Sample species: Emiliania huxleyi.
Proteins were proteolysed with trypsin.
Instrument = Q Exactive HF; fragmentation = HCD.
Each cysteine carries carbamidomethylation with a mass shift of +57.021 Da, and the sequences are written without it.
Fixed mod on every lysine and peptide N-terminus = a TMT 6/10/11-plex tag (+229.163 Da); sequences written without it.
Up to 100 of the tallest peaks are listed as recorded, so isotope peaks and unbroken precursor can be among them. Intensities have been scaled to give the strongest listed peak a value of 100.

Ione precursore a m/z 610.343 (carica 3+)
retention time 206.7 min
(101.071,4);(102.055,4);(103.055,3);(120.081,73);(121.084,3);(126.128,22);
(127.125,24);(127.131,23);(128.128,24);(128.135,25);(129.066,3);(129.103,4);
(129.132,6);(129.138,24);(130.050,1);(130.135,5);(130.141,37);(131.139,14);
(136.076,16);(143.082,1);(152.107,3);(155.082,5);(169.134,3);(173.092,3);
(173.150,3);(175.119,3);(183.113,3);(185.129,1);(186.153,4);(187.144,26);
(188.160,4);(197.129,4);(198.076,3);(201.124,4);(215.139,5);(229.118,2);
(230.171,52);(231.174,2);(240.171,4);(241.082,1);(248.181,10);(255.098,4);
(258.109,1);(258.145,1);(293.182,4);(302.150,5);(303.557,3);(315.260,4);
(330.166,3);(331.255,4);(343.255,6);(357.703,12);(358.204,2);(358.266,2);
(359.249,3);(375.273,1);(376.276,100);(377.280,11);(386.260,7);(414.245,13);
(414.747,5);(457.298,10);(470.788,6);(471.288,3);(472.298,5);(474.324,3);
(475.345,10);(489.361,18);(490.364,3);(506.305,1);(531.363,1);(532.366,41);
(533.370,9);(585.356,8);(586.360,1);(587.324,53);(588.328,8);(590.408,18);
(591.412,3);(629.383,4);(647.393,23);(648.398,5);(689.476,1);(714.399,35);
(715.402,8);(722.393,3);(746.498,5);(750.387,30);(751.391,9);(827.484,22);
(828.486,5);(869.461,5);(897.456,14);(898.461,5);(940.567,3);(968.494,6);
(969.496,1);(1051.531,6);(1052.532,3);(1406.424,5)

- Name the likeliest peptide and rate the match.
  IEDYFATIDGVK (near certain, 99%)

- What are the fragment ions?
  immonium E (102.06), immonium F (120.08), immonium F isotope (121.08), reporter ion (126.13), reporter ion (127.13), reporter ion (127.13), reporter ion (128.13), reporter ion (128.14), reporter ion (129.13), reporter ion (129.14), reporter ion (130.14), reporter ion (130.14), reporter ion (131.14), immonium Y (136.08), int. AT-H2O (155.08), int. AT (173.09), int. TI-CO (187.14), int. TI-H2O (197.13), int. ID-CO (201.12), int. TI (215.14), int. ID (229.12), tag ion (230.17), tag ion isotope (231.17), a1+ (315.26), int. TID (330.17), b1+ (343.26), y1-H2O+ (358.27), y1-NH3+ (359.25), y1+ (376.28), y1+ isotope (377.28), b2+ (472.30), y2+ (475.35), y3+ (532.37), y3+ isotope (533.37), b3+ (587.32), b3+ isotope (588.33), y4-H2O+ (629.38), y4+ (647.39), y4+ isotope (648.40), a4+ (722.39), b4+ (750.39), b4+ isotope (751.39), a5+ (869.46), b5+ (897.46), b5+ isotope (898.46), b6+ (968.49), b6+ isotope (969.50), b7-H2O+ (1051.53), b7-H2O+ isotope (1052.53)

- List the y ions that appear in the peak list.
  y1, y2, y3 and y4.